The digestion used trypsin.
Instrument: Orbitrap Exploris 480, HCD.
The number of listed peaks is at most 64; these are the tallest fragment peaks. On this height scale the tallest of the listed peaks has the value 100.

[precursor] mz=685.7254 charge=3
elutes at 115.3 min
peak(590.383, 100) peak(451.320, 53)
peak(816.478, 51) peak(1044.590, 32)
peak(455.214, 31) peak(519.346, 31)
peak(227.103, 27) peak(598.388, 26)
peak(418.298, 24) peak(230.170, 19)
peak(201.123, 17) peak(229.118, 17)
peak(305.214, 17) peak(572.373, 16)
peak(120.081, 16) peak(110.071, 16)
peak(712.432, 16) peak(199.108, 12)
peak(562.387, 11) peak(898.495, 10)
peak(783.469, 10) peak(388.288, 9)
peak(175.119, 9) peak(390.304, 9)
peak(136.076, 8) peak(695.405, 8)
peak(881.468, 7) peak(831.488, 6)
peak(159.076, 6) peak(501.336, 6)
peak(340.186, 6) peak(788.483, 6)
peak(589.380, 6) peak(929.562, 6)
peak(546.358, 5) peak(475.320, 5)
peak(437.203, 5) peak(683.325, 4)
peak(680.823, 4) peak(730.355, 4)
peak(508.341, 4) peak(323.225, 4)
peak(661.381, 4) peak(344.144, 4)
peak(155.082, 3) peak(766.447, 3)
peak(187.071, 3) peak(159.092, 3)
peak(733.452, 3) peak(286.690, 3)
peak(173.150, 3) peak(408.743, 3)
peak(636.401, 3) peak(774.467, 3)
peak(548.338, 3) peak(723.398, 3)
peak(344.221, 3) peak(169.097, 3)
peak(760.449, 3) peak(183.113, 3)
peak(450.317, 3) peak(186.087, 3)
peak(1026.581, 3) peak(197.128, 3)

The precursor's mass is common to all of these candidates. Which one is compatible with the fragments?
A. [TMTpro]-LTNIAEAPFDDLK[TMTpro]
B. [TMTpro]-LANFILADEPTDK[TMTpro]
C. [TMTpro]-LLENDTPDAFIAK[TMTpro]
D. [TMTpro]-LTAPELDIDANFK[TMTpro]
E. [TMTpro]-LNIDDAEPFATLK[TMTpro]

D fits best.

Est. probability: 99%
Peak labels:
ion	m/z
imm(F)	120.081
internal DA-CO	159.076
internal AP	169.097
internal AN	186.087
internal DA	187.071
internal PE-CO	199.108
internal LD-CO	201.123
internal PE	227.103
internal LD	229.118
intact tag	305.214
internal PEL	340.186
internal DID	344.144
a1+	390.304
b1+	418.298
y1+	451.320
internal PELD	455.214
b2-H2O+	501.336
b2+	519.346
a3+	562.387
b3-H2O+	572.373
b3+	590.383
y2+	598.388
internal PELDID	683.325
y3-NH3+	695.405
y3+	712.432
y4-NH3+	766.447
y4+	783.469
a5+	788.483
b5+	816.478
y5-NH3+	881.468
y5+	898.495
b6+	929.562
b7-H2O+	1026.581
b7+	1044.590